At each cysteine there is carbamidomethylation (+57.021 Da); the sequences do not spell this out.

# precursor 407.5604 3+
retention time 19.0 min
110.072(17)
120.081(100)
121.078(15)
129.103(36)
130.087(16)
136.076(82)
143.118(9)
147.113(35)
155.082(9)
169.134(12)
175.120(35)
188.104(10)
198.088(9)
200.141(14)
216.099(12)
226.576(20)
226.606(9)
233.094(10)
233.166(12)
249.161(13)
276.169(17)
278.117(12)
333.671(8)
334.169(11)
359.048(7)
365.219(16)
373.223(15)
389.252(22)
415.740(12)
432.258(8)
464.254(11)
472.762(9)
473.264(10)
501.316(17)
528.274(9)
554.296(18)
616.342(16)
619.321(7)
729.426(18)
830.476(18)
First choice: IYNTLDKPTR [very high, 99%]
Elemental formula: C54H89N15O17; Calculated monoisotopic mass: 1219.6561 Da; Intensity explained: 48%; Cleavages seen: 9 of 9; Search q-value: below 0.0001; Neutral mass: 1219.659 Da
Fragment annotation:
ion	m/z
imm(Y)	136.076
y1	175.120
y7	830.476
y6	729.426
y9^2	554.296
y4	501.316
y2	276.169
y5	616.342
y6^2	365.219
y3	373.223
a2	249.161
internal YN	278.117
internal NT	216.099
y7^2	415.740
b8-18^2	464.254
internal NT-28	188.104
b8^2	473.264
internal NT-18	198.088
y8^2	472.762

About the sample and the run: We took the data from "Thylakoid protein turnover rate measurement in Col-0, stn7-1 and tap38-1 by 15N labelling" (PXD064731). Species sampled: Arabidopsis thaliana. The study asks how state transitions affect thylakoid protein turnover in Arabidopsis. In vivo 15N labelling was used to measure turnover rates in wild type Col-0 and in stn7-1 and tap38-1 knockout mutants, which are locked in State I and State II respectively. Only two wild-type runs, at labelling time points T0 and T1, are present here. The proteins were cleaved with trypsin. Fragmentation: HCD; instrument: Orbitrap Exploris 240.